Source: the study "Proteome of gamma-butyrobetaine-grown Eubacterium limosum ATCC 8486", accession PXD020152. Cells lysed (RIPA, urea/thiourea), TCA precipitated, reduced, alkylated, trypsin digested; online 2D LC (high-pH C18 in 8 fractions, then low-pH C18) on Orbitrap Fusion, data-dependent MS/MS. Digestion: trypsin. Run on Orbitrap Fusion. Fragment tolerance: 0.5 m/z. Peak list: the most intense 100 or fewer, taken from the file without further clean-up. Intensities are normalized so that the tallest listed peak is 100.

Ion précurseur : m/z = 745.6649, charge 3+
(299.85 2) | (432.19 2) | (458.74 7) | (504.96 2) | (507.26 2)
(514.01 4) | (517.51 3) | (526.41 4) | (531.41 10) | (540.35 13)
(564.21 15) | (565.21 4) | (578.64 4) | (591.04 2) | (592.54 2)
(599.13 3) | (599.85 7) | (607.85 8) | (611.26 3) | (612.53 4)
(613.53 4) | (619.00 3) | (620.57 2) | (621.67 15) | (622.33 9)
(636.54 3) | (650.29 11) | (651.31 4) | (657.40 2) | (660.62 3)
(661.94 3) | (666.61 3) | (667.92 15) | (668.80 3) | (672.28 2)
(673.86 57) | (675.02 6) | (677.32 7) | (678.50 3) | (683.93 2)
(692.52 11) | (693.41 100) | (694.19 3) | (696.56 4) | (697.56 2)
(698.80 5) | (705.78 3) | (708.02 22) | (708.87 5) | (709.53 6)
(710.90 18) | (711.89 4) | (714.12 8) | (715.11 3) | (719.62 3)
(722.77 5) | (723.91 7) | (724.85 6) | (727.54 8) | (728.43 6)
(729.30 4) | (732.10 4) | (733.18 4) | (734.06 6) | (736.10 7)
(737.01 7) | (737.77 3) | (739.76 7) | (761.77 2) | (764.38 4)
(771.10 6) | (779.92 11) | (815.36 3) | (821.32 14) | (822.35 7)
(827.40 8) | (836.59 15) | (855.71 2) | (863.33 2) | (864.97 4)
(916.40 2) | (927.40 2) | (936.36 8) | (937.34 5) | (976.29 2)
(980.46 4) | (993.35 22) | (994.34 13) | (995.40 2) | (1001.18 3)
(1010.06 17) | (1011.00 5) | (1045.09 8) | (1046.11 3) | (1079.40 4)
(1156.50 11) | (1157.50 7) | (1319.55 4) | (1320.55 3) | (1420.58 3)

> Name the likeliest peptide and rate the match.
1. TDPNHHLTYYGDGSLGC[Carbamidomethyl]AEK - 0.99

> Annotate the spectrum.
507.26: y(4), 564.21: y(5), 677.32: y(6), 764.38: y(7), 821.32: y(8), 936.36: y(9), 993.35: y(10), 1156.50: y(11), 1319.55: y(12), 1420.58: y(13), 710.90: y(13)++, 1010.06: y(18)++, 673.86: y(18)+++, 815.36: b(7), 916.40: b(8), 1079.40: b(9), 540.35: b(9)++, 621.67: b(10)++, 650.29: b(11)++, 708.02: b(12)++, 779.92: b(14)++, 836.59: b(15)++, 864.97: b(16)++, 980.46: b(18)++, 1045.09: b(19)++, 531.41: b(9)-H2O++, 667.92: y(18)-H2O+++ or y(18)-NH3+++, 678.50: y(6) iso1, 822.35: y(8) iso1, 937.34: y(9) iso1, 994.34: y(10) iso1, 1157.50: y(11) iso1, 1320.55: y(12) iso1

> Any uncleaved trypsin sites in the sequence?
No, none.

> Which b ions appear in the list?
b7, b8, b9, b10, b11, b12, b14, b15, b16, b18 and b19.

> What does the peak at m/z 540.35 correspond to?
m/z 540.35 represents b(9)++, namely the first 9 residues (TDPNHHLTY), charge 2+.

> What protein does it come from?
Amidohydrolase family protein (PTZ04_01675, A0ABT5UJ80), residues 25 to 44 (other genes whose proteins hold it: 2).